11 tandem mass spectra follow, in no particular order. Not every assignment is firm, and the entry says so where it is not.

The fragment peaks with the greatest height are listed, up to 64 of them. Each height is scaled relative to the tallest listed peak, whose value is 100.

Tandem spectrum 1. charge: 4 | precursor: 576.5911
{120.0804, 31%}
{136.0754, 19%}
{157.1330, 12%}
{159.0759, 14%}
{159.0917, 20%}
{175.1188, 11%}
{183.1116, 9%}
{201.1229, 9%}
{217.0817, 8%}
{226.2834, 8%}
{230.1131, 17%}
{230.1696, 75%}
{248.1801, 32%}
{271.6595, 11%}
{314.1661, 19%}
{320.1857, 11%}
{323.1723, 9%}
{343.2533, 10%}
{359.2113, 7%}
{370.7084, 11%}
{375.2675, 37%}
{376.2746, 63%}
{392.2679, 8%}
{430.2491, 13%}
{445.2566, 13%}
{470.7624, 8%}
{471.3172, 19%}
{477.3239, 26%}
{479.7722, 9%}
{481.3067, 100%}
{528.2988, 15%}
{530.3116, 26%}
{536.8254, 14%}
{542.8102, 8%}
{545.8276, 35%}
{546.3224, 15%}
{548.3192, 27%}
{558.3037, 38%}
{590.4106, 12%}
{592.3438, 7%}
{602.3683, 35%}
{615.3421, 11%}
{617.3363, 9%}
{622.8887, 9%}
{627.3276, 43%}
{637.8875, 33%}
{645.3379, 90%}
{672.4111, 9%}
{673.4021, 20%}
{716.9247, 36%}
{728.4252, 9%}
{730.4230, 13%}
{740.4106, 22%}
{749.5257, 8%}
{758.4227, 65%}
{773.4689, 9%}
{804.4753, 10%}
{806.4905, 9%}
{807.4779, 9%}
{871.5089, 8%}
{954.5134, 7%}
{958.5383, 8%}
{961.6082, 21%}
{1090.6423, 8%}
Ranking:
* [TMT6plex]-EAQSLISAAIEP[Oxidation]DK[TMT6plex]K[TMT6plex], 75%
* something else, 25%
Neutral mass: 2302.335 Da
Explained peaks: 481.3067 -> y4 2+; 645.3379 -> b4; 230.1696 -> intact tag; 758.4227 -> b5; 376.2746 -> y1; 627.3276 -> b4-H2O; 558.3037 -> b3; 716.9247 -> y9 2+; 602.3683 -> y6 2+; 545.8276 -> y5 2+; 637.8875 -> y7 2+; 530.3116 -> a3; 740.4106 -> b5-H2O; 961.6082 -> y4; 673.4021 -> y8 2+; 230.1131 -> internal SAA; 159.0759 -> internal SA; 536.8254 -> y5-H2O 2+; 730.4230 -> a5; 430.2491 -> b2; 183.1116 -> internal SL-H2O; 773.4689 -> y10 2+; 201.1229 -> internal SL; 958.5383 -> b7; 871.5089 -> b6; 1090.6423 -> y5; 359.2113 -> b1

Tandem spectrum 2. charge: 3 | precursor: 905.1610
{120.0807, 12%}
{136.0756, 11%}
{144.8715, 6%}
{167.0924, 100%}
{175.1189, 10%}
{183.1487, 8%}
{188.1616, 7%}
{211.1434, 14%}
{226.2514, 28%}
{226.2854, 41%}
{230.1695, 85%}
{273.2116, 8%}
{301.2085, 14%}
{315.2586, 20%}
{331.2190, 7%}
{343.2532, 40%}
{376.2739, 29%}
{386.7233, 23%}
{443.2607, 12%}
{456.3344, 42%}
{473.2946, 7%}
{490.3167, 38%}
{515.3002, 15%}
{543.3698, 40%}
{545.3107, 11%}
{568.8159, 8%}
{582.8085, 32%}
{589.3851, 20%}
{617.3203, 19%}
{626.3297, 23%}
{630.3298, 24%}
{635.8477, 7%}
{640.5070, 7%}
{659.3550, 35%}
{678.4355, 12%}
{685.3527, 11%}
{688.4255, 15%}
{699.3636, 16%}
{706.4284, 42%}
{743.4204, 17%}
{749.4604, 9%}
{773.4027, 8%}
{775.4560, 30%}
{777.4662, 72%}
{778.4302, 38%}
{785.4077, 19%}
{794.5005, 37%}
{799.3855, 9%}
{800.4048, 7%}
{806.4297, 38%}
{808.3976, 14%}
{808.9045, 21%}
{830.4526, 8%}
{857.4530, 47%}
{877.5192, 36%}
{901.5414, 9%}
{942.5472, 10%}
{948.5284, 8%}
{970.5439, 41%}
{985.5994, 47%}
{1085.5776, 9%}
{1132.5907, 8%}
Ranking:
* [TMT6plex]-AVDDLNLH[Carbamidomethyl]SYSNLPIWVNK[TMT6plex], 90%
Neutral mass: 2712.461 Da; Residues the ladder does not order: V2-D3, Y10-N12, P14-I15
Explained peaks: 230.1695 -> intact tag; 857.4530 -> b6; 985.5994 -> y6; 970.5439 -> b7; 490.3167 -> y2; 582.8085 -> b8 2+; 775.4560 -> y4; 376.2739 -> y1; 630.3298 -> b4; 626.3297 -> b9 2+; 808.9045 -> b12 2+ 13C; 589.3851 -> y3; 617.3203 -> b9-H2O 2+; 743.4204 -> b5; 515.3002 -> b3; 301.2085 -> b1; 808.3976 -> b12 2+; 136.0756 -> imm(Y); 942.5472 -> a7; 799.3855 -> b12-H2O 2+; 273.2116 -> a1; 473.2946 -> y2-NH3

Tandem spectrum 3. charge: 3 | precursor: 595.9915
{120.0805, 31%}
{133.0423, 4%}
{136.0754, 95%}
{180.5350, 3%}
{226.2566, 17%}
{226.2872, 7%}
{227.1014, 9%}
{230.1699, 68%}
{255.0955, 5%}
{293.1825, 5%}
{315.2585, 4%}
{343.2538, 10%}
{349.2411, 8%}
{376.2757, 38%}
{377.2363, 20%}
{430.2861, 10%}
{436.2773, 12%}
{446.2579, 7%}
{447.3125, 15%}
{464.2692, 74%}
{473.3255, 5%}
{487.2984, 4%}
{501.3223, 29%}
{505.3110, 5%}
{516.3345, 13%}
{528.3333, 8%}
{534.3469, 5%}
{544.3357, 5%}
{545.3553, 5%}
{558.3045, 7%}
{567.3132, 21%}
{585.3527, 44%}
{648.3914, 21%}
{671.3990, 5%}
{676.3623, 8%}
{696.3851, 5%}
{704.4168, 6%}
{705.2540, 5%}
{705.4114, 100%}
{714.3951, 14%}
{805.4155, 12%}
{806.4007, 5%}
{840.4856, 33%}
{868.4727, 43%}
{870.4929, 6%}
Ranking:
* [TMT6plex]-ISAFGYLEC[Carbamidomethyl]S[Dehydrated]AK[TMT6plex], 85%
* something else, 15%
Neutral mass: 1784.953 Da; Residues the ladder does not order: L7-E8
Explained peaks: 705.4114 -> b5; 136.0754 -> imm(Y); 230.1699 -> intact tag; 868.4727 -> b6; 376.2757 -> y1; 840.4856 -> a6; 120.0805 -> imm(F); 501.3223 -> b3; 648.3914 -> b4; 447.3125 -> y2; 516.3345 -> y3; 430.2861 -> b2; 343.2538 -> b1; 676.3623 -> y4; 473.3255 -> a3; 315.2585 -> a1; 133.0423 -> imm(C(cam))

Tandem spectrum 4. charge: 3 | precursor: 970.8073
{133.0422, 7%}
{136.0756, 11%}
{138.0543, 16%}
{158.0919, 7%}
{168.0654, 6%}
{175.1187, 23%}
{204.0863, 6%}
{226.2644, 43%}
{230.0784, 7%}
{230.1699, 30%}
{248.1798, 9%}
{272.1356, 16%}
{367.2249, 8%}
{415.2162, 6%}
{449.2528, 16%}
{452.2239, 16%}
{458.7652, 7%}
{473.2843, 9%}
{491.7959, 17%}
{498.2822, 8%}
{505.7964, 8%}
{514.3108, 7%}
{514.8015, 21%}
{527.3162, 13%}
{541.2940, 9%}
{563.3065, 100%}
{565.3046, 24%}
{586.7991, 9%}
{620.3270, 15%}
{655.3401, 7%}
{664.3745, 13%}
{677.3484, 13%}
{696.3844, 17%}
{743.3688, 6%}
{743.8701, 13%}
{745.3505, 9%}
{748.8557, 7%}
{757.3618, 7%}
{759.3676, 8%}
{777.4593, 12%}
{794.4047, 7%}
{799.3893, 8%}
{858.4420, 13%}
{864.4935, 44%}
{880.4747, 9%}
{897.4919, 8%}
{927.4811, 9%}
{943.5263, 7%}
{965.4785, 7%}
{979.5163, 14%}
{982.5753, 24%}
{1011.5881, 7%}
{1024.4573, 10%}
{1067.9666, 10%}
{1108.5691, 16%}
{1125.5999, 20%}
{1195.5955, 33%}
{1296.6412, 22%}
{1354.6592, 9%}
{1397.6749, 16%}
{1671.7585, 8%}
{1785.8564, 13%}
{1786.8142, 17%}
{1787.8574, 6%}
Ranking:
* [TMT6plex]-ERPTPSLN[Deamidated]NNC[Carbamidomethyl]TTSEDSLVLYNR, 98%
Neutral mass: 2909.400 Da; Residues the ladder does not order: E1-S6, Y21-N22
Explained peaks: 563.3065 -> b8 2+; 864.4935 -> y7; 1195.5955 -> y10; 230.1699 -> intact tag; 565.3046 -> y4; 175.1187 -> y1; 1296.6412 -> y11; 1125.5999 -> b8; 696.3844 -> b4-NH3; 1397.6749 -> y12; 452.2239 -> y3; 449.2528 -> b6 2+; 1108.5691 -> y9; 272.1356 -> y2-NH3; 620.3270 -> b9 2+; 979.5163 -> y8; 677.3484 -> b10 2+; 664.3745 -> y5; 777.4593 -> y6; 136.0756 -> imm(Y); 880.4747 -> b6-NH3; 498.2822 -> b2-NH3; 505.7964 -> b7 2+; 897.4919 -> b6; 1671.7585 -> y14; 230.0784 -> internal N[Deamidated]N; 133.0422 -> imm(C(cam)); 757.3618 -> b11 2+; 748.8557 -> b11-NH3 2+; 158.0919 -> y1-NH3; 415.2162 -> internal DSLV

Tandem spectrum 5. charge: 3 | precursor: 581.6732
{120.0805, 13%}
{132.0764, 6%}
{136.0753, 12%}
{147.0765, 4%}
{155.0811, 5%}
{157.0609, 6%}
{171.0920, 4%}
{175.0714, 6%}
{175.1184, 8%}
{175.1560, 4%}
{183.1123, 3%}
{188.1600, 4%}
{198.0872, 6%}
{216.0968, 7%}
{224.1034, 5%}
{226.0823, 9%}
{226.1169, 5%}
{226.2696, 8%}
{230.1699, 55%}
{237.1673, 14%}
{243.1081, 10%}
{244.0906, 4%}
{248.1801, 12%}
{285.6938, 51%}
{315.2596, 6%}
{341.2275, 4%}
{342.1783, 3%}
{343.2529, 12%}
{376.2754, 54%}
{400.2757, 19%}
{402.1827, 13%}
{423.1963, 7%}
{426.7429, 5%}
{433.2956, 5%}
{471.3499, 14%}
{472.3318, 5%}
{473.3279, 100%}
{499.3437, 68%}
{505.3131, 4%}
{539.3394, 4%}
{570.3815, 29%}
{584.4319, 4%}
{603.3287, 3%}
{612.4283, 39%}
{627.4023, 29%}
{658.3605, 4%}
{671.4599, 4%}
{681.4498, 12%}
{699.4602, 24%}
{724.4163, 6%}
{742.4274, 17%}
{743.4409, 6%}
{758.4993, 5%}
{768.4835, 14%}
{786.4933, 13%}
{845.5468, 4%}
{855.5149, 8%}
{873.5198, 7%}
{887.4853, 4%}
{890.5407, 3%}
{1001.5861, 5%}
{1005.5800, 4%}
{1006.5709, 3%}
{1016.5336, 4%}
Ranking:
* [TMT6plex]-LGVLSSSQN[Deamidated]GPPK[TMT6plex], 90%
Neutral mass: 1741.998 Da; Residues the ladder does not order: none
Explained peaks: 473.3279 -> y2; 499.3437 -> b3; 230.1699 -> intact tag; 376.2754 -> y1; 285.6938 -> y3 2+; 612.4283 -> b4; 570.3815 -> y3; 627.4023 -> y4; 699.4602 -> b5; 400.2757 -> b2; 742.4274 -> y5; 237.1673 -> y2 2+; 471.3499 -> a3; 768.4835 -> b6-H2O; 786.4933 -> b6; 681.4498 -> b5-H2O; 343.2529 -> b1; 855.5149 -> b7-H2O; 873.5198 -> b7; 216.0968 -> internal SQ; 157.0609 -> internal SS-H2O; 175.0714 -> internal SS; 315.2596 -> a1; 198.0872 -> internal SQ-H2O; 758.4993 -> a6; 1001.5861 -> b8; 155.0811 -> internal GP; 244.0906 -> internal QN[Deamidated]; 147.0765 -> internal SS-CO; 584.4319 -> a4; 671.4599 -> a5

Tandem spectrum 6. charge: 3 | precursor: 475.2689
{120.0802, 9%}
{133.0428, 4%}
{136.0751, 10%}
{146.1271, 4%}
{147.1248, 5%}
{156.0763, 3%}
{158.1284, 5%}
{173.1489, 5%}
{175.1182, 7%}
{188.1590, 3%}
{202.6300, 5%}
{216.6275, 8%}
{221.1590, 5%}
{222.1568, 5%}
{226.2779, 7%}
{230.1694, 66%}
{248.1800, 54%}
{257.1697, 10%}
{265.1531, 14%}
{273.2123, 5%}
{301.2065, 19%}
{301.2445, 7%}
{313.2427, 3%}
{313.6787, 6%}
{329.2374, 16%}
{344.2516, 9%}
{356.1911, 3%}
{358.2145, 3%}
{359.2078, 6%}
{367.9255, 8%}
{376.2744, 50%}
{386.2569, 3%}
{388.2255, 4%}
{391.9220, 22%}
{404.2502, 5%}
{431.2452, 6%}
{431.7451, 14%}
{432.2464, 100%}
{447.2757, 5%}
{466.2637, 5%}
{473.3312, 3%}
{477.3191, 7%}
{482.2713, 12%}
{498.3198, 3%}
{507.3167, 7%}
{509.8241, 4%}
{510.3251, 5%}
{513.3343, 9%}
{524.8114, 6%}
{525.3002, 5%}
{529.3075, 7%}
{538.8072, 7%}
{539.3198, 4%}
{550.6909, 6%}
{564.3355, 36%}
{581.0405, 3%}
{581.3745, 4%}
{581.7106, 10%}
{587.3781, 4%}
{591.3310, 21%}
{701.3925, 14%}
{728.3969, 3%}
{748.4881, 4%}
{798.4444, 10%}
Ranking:
* [TMT6plex]-AMPPPHGMK[TMT6plex], 99%
Neutral mass: 1422.785 Da; Residues the ladder does not order: none
Explained peaks: 432.2464 -> b2; 230.1694 -> intact tag; 376.2744 -> y1; 564.3355 -> y3; 301.2065 -> b1; 701.3925 -> y4; 798.4444 -> y5; 507.3167 -> y2; 404.2502 -> a2; 273.2123 -> a1

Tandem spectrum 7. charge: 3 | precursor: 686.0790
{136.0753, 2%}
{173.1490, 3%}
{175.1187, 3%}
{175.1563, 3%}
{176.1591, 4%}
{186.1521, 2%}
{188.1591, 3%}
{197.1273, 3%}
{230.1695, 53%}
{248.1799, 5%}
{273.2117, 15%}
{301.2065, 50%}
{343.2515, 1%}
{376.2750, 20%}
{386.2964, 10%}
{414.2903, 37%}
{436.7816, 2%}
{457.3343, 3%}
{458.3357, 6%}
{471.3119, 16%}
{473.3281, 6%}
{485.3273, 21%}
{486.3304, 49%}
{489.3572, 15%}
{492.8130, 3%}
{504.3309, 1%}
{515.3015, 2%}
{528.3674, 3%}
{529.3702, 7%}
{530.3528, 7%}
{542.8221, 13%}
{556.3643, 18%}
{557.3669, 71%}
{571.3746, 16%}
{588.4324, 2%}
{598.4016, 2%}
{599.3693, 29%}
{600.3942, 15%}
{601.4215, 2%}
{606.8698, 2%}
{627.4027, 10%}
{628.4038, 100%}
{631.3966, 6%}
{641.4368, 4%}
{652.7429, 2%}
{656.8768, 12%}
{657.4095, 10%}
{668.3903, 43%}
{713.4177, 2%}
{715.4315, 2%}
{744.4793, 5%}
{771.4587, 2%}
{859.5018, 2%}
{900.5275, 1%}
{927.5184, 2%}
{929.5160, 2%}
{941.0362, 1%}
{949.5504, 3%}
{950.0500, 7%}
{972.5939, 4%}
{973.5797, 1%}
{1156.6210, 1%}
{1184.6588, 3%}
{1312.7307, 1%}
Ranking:
* [TMT6plex]-GK[Succinyl]K[TMT6plex]PDIDITGPK[TMT6plex], 60%
* something else, 40%
Neutral mass: 2055.215 Da
Explained peaks: 230.1695 -> intact tag; 599.3693 -> b6 2+; 376.2750 -> y1; 542.8221 -> b5 2+; 656.8768 -> b7 2+; 530.3528 -> y3; 631.3966 -> y4; 473.3281 -> y2; 744.4793 -> y5; 972.5939 -> y7; 1184.6588 -> y9; 859.5018 -> y6; 436.7816 -> b3 2+; 771.4587 -> y10 2+; 515.3015 -> b2; 713.4177 -> b8 2+; 1312.7307 -> b7

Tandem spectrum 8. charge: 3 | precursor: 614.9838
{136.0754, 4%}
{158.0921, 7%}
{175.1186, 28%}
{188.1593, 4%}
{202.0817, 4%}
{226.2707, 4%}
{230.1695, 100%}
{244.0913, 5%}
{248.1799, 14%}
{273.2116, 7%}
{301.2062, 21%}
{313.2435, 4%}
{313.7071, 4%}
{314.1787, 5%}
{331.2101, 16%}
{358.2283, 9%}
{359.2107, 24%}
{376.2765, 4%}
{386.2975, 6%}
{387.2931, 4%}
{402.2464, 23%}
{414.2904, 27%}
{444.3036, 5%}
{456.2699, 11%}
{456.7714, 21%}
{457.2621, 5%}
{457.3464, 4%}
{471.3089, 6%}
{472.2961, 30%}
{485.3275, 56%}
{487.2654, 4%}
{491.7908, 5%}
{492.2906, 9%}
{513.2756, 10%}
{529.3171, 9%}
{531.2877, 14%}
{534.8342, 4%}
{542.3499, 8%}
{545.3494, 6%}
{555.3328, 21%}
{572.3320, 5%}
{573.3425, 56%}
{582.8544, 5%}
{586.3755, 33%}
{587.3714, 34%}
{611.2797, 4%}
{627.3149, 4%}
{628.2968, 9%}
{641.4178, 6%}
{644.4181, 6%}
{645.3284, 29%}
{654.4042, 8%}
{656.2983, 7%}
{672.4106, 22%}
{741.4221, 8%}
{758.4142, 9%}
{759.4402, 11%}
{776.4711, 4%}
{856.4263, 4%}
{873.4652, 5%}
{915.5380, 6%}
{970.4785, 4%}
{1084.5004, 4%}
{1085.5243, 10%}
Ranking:
* [TMT6plex]-ELTVSN[Ammonia-loss]NDINEAGVR, 35%
* [TMT6plex]-ELTVSNN[Ammonia-loss]DINEAGVR, 35%
* something else, 30%
The site of the modification is ambiguous.
Neutral mass: 1841.930 Da
Explained peaks, taking the likeliest candidate: 230.1695 -> intact tag; 573.3425 -> b3; 472.2961 -> b2; 645.3284 -> y6; 175.1186 -> y1; 359.2107 -> b1; 402.2464 -> y4; 672.4106 -> b4; 555.3328 -> b3-H2O; 331.2101 -> y3; 531.2877 -> y5; 759.4402 -> b5; 1085.5243 -> b8; 513.2756 -> y5-H2O; 628.2968 -> y6-NH3; 758.4142 -> y7; 654.4042 -> b4-H2O; 158.0921 -> y1-NH3; 545.3494 -> a3; 644.4181 -> a4; 314.1787 -> y3-NH3; 444.3036 -> a2; 244.0913 -> internal NE; 627.3149 -> y6-H2O; 1084.5004 -> y10

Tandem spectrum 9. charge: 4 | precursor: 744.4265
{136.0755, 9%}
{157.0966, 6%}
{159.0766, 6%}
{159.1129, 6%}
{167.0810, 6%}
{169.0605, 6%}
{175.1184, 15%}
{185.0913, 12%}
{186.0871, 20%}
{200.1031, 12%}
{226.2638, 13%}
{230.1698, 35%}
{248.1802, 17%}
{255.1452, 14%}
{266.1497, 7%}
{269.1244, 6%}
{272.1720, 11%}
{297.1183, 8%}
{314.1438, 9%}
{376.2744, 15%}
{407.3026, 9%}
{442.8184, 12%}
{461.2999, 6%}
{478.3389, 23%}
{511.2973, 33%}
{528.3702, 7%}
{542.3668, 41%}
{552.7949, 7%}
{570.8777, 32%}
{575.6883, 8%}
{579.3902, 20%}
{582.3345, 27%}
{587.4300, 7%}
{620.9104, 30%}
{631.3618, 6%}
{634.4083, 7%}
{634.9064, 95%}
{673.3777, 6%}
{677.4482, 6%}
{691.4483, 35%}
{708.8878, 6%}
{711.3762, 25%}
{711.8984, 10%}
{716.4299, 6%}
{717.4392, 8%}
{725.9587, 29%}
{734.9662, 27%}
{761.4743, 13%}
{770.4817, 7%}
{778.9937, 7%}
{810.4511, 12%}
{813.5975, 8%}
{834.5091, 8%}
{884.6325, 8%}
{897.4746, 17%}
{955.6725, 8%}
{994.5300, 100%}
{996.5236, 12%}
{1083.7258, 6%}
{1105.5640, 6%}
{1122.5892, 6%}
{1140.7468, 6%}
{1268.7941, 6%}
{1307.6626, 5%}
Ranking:
* [TMT6plex]-K[TMT6plex]ILAAQGQLSAQGGAQPSVEAPAAPR, 99%
Neutral mass: 2973.677 Da; Residues the ladder does not order: G13-A15, P22-A24
Explained peaks: 994.5300 -> y10; 634.9064 -> b8 2+; 542.3668 -> b6 2+; 230.1698 -> intact tag; 691.4483 -> b9 2+; 511.2973 -> y5; 570.8777 -> b7 2+; 725.9587 -> b10-H2O 2+; 734.9662 -> b10 2+; 582.3345 -> y6; 711.3762 -> y7; 478.3389 -> b5 2+; 186.0871 -> internal QG; 897.4746 -> y9; 175.1184 -> y1; 255.1452 -> y2-NH3; 761.4743 -> b11-H2O 2+; 185.0913 -> internal PS; 810.4511 -> y8; 442.8184 -> b4 2+; 200.1031 -> internal AQ; 272.1720 -> y2; 407.3026 -> b3 2+; 314.1438 -> internal QGQ; 884.6325 -> b4; 834.5091 -> b12 2+; 955.6725 -> b5; 813.5975 -> b3; 552.7949 -> y11-H2O 2+; 770.4817 -> b11 2+; 587.4300 -> b1; 1105.5640 -> y11-NH3; 167.0810 -> internal PS-H2O; 159.0766 -> internal SA; 1122.5892 -> y11; 1083.7258 -> b6; 1140.7468 -> b7; 157.0966 -> internal PS-CO; 1268.7941 -> b8; 1307.6626 -> y14

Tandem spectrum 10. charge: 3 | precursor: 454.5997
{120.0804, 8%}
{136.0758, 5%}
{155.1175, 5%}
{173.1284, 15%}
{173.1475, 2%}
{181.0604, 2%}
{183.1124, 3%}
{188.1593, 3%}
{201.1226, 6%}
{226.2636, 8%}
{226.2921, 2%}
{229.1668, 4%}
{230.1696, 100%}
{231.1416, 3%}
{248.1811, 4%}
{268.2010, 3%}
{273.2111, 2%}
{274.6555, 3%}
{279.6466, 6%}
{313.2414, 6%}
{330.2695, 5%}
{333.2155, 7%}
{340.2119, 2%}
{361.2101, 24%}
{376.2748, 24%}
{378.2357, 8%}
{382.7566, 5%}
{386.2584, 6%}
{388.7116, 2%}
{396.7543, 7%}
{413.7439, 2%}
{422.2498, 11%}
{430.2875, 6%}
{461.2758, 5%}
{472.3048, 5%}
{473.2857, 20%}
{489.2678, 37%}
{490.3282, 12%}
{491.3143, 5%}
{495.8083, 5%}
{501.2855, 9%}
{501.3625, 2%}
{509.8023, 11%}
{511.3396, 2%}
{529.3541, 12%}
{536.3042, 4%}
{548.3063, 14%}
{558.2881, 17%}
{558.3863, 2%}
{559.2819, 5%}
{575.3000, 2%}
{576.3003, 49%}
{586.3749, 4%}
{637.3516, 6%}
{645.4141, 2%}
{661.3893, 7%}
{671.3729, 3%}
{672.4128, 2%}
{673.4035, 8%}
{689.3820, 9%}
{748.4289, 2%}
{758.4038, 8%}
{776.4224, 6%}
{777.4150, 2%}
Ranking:
* [TMT6plex]-MQSLSLN[Ammonia-loss]K[TMT6plex], 75%
* something else, 25%
Neutral mass: 1360.777 Da
Explained peaks: 230.1696 -> intact tag; 576.3003 -> b3; 489.2678 -> b2; 361.2101 -> b1; 376.2748 -> y1; 473.2857 -> y2; 558.2881 -> b3-H2O; 173.1284 -> internal SL-CO; 548.3063 -> a3; 689.3820 -> b4; 673.4035 -> y4; 758.4038 -> b5-H2O; 661.3893 -> a4; 333.2155 -> a1; 201.1226 -> internal SL; 776.4224 -> b5; 461.2758 -> a2; 586.3749 -> y3; 183.1124 -> internal SL-H2O; 671.3729 -> b4-H2O

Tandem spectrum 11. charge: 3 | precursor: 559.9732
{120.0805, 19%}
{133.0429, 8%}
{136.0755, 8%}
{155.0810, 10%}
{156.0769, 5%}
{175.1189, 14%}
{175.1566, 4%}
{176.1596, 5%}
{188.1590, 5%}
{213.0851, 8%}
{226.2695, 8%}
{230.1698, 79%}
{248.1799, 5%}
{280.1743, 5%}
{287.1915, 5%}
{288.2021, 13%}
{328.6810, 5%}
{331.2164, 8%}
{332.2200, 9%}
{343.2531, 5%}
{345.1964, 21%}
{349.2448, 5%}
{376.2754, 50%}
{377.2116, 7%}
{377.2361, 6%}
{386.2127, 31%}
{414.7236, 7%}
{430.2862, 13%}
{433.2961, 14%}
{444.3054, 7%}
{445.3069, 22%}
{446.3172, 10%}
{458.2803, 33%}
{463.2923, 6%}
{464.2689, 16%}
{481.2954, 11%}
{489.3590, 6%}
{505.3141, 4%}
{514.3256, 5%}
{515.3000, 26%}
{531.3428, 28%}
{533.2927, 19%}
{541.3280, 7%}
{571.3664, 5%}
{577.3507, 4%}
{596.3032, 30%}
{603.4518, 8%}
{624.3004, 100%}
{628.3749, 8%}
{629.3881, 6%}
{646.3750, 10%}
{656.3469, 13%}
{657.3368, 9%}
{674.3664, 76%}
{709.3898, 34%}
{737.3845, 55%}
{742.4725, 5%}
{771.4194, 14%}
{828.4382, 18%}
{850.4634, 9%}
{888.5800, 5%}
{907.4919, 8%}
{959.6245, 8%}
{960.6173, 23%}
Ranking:
* [TMT6plex]-FSC[Carbamidomethyl]IIGPN[Ammonia-loss]GSGK[TMT6plex], 75%
* something else, 25%
Neutral mass: 1676.898 Da
Explained peaks: 624.3004 -> b3; 230.1698 -> intact tag; 674.3664 -> y5; 737.3845 -> b4; 376.2754 -> y1; 709.3898 -> a4; 386.2127 -> y6 2+; 596.3032 -> a3; 120.0805 -> imm(F); 828.4382 -> y7; 464.2689 -> b2; 433.2961 -> y2; 771.4194 -> y6; 155.0810 -> internal GP; 850.4634 -> b5; 657.3368 -> y5-NH3; 133.0429 -> imm(C(cam)); 907.4919 -> b6; 377.2116 -> y6-H2O 2+; 414.7236 -> y7 2+; 377.2361 -> b1; 280.1743 -> y4-H2O 2+; 328.6810 -> y5-H2O 2+; 349.2448 -> a1; 577.3507 -> y4

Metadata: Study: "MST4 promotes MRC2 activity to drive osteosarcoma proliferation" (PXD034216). The origin of the sample is Homo sapiens. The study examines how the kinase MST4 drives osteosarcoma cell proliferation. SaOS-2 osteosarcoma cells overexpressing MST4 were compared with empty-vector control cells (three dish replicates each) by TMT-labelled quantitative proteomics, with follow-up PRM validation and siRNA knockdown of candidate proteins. The sample: strain: SaOS-2; material: osteosarcoma cells; tmt mix: MST4 overexpression and empty vector control, three replicates each. The sample was digested using trypsin. The peptide ions were fragmented by HCD; the mass spectrometer was Orbitrap Fusion.